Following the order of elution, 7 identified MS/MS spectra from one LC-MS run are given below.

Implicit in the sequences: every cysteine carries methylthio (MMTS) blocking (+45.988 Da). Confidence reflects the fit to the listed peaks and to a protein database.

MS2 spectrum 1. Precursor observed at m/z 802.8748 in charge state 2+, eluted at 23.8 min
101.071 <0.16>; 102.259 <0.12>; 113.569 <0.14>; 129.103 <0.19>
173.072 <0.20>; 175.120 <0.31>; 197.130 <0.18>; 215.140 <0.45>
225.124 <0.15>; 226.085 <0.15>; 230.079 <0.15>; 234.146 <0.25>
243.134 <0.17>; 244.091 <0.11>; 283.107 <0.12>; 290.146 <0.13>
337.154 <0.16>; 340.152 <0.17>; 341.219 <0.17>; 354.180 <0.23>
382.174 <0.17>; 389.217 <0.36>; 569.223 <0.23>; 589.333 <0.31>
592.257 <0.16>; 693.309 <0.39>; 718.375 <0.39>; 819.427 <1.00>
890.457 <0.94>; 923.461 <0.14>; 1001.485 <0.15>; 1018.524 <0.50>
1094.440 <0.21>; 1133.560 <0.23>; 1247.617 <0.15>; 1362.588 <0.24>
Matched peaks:
101.071	Q immonium
175.120	y1+
215.140	a2+
225.124	b2-H2O+
230.079	int DN
243.134	b2+
290.146	y2+
340.152	b3-H2O+
389.217	y3+
569.223	b5-H2O+
589.333	y5+
718.375	y6+
819.427	y7+
890.457	y8+
1001.485	y9-NH3+
1018.524	y9+
1133.560	y10+
Peptide matches:
* ELDNDQATETVVDR | very high, 99%
Elemental formula: C64H105N19O29; Monoisotopic mass: 1603.7326 Da; Matched intensity: 63%; From protein: Exoribonuclease II, mitochondrial (DSS1, P39112); Position in protein: 49-62; Protein's organism: Saccharomyces cerevisiae

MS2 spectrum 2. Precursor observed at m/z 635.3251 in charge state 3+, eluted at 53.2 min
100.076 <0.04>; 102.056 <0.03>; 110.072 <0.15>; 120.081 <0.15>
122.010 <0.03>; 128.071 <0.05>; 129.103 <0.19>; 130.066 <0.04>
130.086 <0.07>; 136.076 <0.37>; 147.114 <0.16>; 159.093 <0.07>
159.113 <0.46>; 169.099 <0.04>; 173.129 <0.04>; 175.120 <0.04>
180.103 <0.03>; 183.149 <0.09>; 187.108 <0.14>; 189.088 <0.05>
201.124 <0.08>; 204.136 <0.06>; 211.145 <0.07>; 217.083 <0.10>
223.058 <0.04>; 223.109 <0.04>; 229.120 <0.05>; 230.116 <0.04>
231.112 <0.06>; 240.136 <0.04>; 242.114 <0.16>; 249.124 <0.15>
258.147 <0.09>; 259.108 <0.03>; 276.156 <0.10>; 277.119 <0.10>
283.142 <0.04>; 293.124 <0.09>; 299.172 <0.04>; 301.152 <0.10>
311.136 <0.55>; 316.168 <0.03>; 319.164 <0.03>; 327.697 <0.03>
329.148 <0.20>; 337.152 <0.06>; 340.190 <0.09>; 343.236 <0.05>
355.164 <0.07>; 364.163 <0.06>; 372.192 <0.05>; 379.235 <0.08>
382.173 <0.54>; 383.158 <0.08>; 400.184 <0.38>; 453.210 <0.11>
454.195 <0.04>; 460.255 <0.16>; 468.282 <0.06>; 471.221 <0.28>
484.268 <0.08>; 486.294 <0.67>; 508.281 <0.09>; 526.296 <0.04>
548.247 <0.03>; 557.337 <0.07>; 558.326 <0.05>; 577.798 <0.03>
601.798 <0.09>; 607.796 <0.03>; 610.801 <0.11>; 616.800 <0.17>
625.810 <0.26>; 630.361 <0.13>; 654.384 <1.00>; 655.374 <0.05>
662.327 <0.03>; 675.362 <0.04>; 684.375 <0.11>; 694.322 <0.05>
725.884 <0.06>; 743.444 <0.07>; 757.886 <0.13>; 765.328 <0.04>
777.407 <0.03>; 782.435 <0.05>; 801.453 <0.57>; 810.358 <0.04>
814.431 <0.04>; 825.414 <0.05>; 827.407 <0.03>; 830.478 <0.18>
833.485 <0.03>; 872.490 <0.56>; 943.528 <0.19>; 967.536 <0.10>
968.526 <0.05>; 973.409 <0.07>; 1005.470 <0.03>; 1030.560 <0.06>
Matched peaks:
102.056	a1+
110.072	H immonium
120.081	F immonium
175.120	y1+
249.124	a2+
259.108	b2-H2O+
277.119	b2+
372.192	b3-H2O+
460.255	y4+
484.268	y9++
630.361	y6+
675.362	y13-H2O++
684.375	y13++
743.444	y7+
757.886	y14++
782.435	y15-CH4SO++
814.431	y15++
830.478	y8+
967.536	y9+
Peptide matches:
* EFIM(ox)SEALHSIGIPSTR | high, 90%
Elemental formula: C83H134N22O27S; Monoisotopic mass: 1902.9509 Da; Matched intensity: 15%; From protein: Protein adenylyltransferase SelO, mitochondrial (FMP40, Q08968); Position in protein: 179-195; Protein's organism: Saccharomyces cerevisiae

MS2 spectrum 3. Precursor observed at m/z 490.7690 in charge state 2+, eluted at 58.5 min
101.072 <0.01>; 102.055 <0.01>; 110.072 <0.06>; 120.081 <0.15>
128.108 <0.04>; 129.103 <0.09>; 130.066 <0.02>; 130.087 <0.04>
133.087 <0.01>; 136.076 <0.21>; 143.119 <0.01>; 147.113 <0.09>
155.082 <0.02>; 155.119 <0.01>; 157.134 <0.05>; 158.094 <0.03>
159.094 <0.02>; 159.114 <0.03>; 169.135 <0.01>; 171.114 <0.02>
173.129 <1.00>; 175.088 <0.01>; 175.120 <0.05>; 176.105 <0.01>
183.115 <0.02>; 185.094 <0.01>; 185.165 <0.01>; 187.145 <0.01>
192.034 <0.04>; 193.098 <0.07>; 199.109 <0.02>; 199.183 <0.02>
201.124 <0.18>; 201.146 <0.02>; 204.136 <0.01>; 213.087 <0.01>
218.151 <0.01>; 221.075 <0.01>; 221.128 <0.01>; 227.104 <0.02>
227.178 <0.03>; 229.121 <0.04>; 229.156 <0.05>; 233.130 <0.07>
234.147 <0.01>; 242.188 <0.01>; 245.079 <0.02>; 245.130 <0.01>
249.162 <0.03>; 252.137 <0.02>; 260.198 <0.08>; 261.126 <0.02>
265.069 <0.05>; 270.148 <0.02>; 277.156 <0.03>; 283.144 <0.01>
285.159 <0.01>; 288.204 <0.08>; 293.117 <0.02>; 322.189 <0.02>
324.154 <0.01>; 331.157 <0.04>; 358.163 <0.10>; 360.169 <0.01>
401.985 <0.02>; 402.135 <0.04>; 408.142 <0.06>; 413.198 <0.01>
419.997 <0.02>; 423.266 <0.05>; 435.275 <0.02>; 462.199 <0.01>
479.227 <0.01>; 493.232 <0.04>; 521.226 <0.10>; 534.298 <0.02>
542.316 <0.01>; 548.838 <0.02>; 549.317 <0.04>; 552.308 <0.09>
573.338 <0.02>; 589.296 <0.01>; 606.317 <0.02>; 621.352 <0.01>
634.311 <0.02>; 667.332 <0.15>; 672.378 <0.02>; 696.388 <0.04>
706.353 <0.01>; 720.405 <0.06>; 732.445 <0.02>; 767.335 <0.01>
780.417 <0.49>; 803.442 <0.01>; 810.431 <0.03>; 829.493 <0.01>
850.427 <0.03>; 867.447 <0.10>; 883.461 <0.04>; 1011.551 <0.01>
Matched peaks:
120.081	F immonium
143.119	a2+
158.094	y1-NH3+
171.114	b2+
175.120	y1+
285.159	b3+
322.189	y2+
435.275	y3+
549.317	y4+
696.388	y5+
810.431	y6+
850.427	y7-NH3+
867.447	y7+
Peptide matches:
* LGNFNLFR | high, 90%
* SILDEYLK | very low, 5%
The evidence is split between these peptides.
Elemental formula: C46H69N13O11; Monoisotopic mass: 979.5240 Da; Matched intensity: 11%; From protein: Protein adenylyltransferase SelO, mitochondrial (FMP40, Q08968); Position in protein: 228-235; Protein's organism: Saccharomyces cerevisiae

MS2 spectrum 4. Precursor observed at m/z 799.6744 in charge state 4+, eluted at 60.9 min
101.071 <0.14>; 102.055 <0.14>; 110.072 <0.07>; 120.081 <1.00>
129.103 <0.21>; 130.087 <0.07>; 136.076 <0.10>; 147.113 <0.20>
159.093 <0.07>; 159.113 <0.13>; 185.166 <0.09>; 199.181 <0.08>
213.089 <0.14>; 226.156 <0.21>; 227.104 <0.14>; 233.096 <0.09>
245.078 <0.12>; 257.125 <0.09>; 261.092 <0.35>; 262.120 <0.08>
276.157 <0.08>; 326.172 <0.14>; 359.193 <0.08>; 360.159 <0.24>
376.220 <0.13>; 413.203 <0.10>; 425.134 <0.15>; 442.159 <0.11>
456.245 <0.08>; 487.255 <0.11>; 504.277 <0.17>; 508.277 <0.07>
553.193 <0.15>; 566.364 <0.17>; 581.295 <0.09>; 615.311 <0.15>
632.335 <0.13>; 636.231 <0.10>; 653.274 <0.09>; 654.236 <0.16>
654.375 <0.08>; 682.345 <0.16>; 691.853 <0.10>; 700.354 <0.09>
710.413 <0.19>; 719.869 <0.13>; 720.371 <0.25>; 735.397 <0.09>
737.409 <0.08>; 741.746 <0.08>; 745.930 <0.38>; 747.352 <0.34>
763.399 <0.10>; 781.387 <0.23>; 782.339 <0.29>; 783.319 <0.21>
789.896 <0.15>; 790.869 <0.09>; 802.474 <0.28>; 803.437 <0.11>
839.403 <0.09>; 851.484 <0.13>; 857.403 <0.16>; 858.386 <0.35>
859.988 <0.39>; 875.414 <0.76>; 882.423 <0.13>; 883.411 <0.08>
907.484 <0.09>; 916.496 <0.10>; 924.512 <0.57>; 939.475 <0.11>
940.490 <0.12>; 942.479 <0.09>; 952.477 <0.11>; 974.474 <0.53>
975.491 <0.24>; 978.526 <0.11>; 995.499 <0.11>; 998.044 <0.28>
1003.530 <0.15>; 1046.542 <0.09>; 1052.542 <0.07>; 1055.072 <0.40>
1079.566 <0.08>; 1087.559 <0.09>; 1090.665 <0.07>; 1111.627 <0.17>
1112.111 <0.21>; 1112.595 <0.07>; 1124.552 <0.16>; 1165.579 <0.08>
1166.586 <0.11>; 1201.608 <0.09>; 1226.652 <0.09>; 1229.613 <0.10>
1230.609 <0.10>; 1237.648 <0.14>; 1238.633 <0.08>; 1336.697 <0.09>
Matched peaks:
101.071	Q immonium
102.055	E immonium
110.072	H immonium
120.081	F immonium
129.103	y1-H2O+
130.087	y1-NH3+
136.076	Y immonium
147.113	y1+
226.156	b2+
245.078	int DE
262.120	int FN
276.157	y2+
376.220	b6++
456.245	int LVQD
632.335	y5+
654.375	b5+
710.413	b12++
737.409	b13-NH3++
745.930	b13++
747.352	y6+
802.474	b14++
851.484	b15-NH3++
857.403	y7-H2O+
858.386	y7-NH3+
859.988	b15++
875.414	y7+
924.512	b16++
974.474	y8+
998.044	b17++
1046.542	b18-NH3++
1055.072	b18++
1087.559	y9+
1090.665	b9+
1166.586	y20++
1201.608	y10+
Peptide matches:
* KPHYKPLLLSQNALDEFNLVQDQDLEK | very high, 99%
Elemental formula: C144H227N37O45; Monoisotopic mass: 3194.6612 Da; Matched intensity: 50%; From protein: Protein adenylyltransferase SelO, mitochondrial (FMP40, Q08968); Position in protein: 73-99; Protein's organism: Saccharomyces cerevisiae
Probably co-isolated: MEVIELTGYVAEDK/2 at m/z 798.89, with b2+ 261.092, b3+ 360.159, y8+ 882.423, y10+ 1124.552, y12+ 1336.697

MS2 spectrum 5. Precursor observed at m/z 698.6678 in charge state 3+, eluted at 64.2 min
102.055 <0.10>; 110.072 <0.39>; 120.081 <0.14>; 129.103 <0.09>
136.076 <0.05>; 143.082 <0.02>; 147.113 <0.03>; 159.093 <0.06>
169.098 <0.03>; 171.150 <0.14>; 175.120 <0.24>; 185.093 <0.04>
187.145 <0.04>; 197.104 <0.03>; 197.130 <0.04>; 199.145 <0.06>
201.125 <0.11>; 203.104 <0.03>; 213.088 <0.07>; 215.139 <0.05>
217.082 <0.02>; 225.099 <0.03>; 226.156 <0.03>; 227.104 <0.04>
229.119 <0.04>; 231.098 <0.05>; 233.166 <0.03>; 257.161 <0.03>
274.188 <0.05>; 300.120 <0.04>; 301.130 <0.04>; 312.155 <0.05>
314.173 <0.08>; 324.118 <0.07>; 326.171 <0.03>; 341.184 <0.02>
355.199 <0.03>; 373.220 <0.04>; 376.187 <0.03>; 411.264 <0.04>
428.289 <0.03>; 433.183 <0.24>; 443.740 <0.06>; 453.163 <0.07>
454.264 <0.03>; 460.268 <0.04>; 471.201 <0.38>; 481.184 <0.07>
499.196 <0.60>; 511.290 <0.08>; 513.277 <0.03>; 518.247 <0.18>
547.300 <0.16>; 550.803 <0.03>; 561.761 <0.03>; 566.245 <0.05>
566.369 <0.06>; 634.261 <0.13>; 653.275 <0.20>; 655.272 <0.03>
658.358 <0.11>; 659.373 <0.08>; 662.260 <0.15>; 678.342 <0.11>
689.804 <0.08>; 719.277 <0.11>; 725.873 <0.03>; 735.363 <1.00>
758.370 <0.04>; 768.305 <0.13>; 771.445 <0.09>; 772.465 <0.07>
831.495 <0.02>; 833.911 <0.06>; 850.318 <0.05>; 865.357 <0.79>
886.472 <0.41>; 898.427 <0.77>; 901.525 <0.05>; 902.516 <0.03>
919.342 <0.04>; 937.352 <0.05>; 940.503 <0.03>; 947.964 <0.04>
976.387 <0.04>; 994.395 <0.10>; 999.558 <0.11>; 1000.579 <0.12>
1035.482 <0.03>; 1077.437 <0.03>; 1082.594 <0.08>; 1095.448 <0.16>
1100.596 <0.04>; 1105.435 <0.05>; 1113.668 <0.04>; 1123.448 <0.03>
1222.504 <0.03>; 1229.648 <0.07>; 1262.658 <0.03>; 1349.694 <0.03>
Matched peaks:
102.055	E immonium
120.081	F immonium
169.098	b3-H2O++
175.120	y1+
226.156	b2+
300.120	int PDS
324.118	y2+
355.199	b3+
376.187	int FLD
433.183	y7++
443.740	b8++
453.163	y3+
511.290	b5+
550.803	b10++
566.245	y4+
653.275	y5+
658.358	b6+
768.305	y6+
771.445	b7+
865.357	y7+
886.472	b8+
976.387	y8-H2O+
994.395	y8+
999.558	b9+
1077.437	y9-H2O+
1082.594	b10-H2O+
1095.448	y9+
1100.596	b10+
1229.648	b11+
Peptide matches:
* KPEGVFLDITEPDSIECR | very high, 99%
Elemental formula: C90H144N22O31S2; Monoisotopic mass: 2092.9809 Da; Matched intensity: 35%; From protein: NAD-dependent malic enzyme, mitochondrial (MAE1, P36013); Position in protein: 204-221; Protein's organism: Saccharomyces cerevisiae

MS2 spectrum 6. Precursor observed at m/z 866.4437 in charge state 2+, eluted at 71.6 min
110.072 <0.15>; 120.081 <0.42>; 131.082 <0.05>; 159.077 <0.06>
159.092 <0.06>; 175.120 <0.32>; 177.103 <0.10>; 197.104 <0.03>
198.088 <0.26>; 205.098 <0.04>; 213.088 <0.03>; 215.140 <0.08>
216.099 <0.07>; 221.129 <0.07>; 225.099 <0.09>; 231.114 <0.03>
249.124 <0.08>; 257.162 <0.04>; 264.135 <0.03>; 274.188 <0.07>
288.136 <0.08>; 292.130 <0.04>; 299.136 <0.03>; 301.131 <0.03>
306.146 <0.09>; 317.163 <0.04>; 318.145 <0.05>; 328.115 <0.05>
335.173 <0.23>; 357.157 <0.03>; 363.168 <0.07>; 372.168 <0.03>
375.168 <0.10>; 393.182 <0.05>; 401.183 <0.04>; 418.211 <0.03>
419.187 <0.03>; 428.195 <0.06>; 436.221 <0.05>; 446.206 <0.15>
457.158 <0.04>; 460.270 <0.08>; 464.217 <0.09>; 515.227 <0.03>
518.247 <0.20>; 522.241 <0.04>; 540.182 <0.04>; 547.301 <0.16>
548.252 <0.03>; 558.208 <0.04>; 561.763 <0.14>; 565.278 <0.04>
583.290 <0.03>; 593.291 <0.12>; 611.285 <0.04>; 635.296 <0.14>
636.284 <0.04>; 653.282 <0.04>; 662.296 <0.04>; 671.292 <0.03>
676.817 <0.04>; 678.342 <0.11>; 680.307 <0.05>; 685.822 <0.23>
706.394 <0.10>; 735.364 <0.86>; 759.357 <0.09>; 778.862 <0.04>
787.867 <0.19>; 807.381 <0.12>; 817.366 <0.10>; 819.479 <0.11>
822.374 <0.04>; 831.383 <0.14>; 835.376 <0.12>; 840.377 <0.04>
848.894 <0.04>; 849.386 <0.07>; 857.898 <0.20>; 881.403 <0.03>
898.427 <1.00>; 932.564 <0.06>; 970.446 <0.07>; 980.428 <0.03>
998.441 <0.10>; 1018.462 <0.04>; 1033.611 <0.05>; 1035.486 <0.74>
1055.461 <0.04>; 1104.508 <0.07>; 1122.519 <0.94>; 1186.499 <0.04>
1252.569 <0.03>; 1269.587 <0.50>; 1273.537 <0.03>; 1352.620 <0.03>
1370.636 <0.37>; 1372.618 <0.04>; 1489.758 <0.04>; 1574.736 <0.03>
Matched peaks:
120.081	F immonium
175.120	y1+
215.140	a2+
706.394	y6+
819.479	y7+
932.564	y8+
1033.611	y9+
1489.758	y13+
Peptide matches:
* EIPDDETIILSSPFR | high, 90%
Elemental formula: C77H122N18O27; Monoisotopic mass: 1730.8727 Da; Matched intensity: 10%; From protein: Glycerol-3-phosphate O-acyltransferase 2 (GPT2, P36148); Position in protein: 200-214; Protein's organism: Saccharomyces cerevisiae

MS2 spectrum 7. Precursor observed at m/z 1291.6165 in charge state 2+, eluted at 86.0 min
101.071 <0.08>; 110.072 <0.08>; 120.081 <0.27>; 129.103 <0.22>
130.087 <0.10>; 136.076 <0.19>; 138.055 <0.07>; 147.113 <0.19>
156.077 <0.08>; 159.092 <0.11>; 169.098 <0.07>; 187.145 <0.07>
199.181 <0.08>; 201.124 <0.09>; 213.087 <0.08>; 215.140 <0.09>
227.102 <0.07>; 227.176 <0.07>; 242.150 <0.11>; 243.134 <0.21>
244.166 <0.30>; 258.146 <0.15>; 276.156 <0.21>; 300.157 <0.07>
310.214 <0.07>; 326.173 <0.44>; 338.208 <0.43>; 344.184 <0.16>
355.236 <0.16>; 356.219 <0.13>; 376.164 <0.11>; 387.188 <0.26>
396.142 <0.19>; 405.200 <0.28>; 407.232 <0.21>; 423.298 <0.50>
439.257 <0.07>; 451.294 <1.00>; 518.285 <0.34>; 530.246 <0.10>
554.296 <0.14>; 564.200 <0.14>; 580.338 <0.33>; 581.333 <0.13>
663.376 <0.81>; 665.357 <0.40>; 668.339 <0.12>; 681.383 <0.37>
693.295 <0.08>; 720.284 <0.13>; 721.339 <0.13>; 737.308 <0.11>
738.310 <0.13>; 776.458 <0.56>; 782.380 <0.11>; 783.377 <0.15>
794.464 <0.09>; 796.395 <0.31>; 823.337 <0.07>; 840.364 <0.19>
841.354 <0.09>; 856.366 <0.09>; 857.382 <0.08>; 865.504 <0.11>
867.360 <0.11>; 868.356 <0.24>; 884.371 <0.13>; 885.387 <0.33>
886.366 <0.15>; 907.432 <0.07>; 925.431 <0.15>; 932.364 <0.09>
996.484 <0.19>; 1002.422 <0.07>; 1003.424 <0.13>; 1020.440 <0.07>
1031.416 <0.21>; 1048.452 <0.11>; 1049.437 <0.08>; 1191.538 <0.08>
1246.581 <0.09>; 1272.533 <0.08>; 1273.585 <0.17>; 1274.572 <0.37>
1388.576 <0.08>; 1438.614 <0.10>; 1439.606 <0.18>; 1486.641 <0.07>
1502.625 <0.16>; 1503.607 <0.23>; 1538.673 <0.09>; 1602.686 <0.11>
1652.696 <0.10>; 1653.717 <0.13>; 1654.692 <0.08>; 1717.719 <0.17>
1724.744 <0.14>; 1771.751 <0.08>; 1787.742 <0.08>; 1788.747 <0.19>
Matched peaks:
101.071	a1+
120.081	F immonium
129.103	y1-H2O+
130.087	y1-NH3+
147.113	y1+
242.150	b2+
258.146	y2-H2O+
276.156	y2+
300.157	int LAD
326.173	int IET-H2O
338.208	b3-NH3+
344.184	int IET
355.236	b3+
356.219	int LIE
387.188	y3-H2O+
405.200	y3+
451.294	b4-NH3+
518.285	y4+
580.338	b5-NH3+
665.357	y5+
681.383	b6-NH3+
794.464	b7-NH3+
796.395	y6+
865.504	b8-NH3+
886.366	y15++
907.432	y7-H2O+
925.431	y7+
996.484	y8+
1049.437	y18-NH3++
1771.751	y15+
Peptide matches:
* QLLIETLADVDDEMAEMFLEEK | very high, 99%
Elemental formula: C112H180N24O41S2; Monoisotopic mass: 2581.2179 Da; Matched intensity: 40%; From protein: Elongation factor G, mitochondrial (MEF1, P25039); Position in protein: 279-300; Protein's organism: Saccharomyces cerevisiae

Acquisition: Sample from Saccharomyces cerevisiae. Sample details: material: mitochondria; method: Orbitrap Exploris 480, DDA positive mode. The digest was prepared with trypsin.